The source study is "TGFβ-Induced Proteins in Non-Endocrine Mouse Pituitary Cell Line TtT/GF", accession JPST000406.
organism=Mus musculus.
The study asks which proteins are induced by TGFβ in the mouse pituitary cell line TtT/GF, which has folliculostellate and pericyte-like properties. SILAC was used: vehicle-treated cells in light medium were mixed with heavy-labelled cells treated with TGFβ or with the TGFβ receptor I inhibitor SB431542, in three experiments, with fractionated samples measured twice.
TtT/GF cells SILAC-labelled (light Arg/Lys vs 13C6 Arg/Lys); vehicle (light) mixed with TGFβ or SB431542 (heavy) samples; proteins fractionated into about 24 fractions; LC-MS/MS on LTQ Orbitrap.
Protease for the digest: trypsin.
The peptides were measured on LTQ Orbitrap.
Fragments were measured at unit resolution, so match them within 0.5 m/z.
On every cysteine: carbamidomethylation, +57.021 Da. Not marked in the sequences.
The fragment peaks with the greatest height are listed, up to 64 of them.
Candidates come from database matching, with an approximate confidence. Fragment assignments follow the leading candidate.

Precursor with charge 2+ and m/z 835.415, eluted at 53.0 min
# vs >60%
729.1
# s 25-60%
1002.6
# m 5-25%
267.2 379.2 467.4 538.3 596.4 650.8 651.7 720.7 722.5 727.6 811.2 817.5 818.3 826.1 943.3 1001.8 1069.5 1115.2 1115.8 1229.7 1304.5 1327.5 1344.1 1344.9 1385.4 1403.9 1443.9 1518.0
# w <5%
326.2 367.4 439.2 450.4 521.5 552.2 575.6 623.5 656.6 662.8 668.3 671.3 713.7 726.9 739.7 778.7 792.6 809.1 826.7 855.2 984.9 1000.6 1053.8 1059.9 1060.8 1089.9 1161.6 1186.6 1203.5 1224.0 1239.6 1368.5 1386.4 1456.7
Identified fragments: y8 1002.6 | y11 1344.9 | y4 467.4 | y12 1443.9 | y12++ 722.5 | y10 1229.7 | y6 727.6 | b5-NH3 538.3 | y2 267.2 | y9 1115.8 | y5 596.4 | b12 1403.9 | b13 1518.0 | b6-NH3 651.7 | b10-NH3 1186.6 | b10 1203.5 | b3 326.2 | prec-H2O++ 826.7 | y4-NH3 450.4
Call: ILVDNLCDMETVNK[Label:13C(6)]
Probability correct: 99%
Mods: a heavy SILAC label on K14
Monoisotopic mass: 1668.8158 Da
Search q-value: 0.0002
Protein match: Protein phosphatase 1 regulatory subunit 12A (Ppp1r12a, Q9DBR7)
Residues: 250-263